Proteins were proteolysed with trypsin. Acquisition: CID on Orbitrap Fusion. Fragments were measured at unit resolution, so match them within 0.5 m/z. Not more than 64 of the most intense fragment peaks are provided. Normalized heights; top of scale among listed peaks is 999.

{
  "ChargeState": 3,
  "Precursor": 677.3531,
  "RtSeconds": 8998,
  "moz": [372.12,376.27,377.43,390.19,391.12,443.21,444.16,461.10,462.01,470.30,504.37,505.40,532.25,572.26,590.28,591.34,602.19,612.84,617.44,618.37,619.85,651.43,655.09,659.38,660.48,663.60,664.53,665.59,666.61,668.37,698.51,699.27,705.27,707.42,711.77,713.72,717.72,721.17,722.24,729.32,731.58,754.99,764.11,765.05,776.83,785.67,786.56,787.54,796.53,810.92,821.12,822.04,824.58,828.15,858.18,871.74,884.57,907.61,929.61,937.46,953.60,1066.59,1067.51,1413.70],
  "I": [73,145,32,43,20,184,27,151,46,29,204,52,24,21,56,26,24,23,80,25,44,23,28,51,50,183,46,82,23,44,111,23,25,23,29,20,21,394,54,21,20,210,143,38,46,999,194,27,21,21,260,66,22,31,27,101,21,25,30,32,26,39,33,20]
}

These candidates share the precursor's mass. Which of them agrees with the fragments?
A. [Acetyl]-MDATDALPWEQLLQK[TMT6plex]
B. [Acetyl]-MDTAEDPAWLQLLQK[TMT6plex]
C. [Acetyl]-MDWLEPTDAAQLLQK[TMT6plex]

B fits best. Matched fragment ions of the b and y series: 8 for A, 14 for B and 9 for C.

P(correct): 0.99
Interpreted peaks: 376.27 [y1], 504.37 [y2], 617.44 [y3], 663.60 [y9++], 721.17 [y10++], 785.67 [y11++], 821.12 [y12++], 871.74 [y13++], 390.19 [b3], 461.10 [b4], 590.28 [b5], 705.27 [b6], 1413.70 [b12], 707.42 [b12++], 764.11 [b13++], 372.12 [b3-H2O], 443.21 [b4-H2O], 572.26 [b5-H2O], 698.51 [b12-H2O++], 754.99 [b13-H2O++], 377.43 [y1 M+1], 444.16 [b4-H2O M+1], 462.01 [b4 M+1], 505.40 [y2 M+1], 591.34 [b5 M+1], 618.37 [y3 M+1]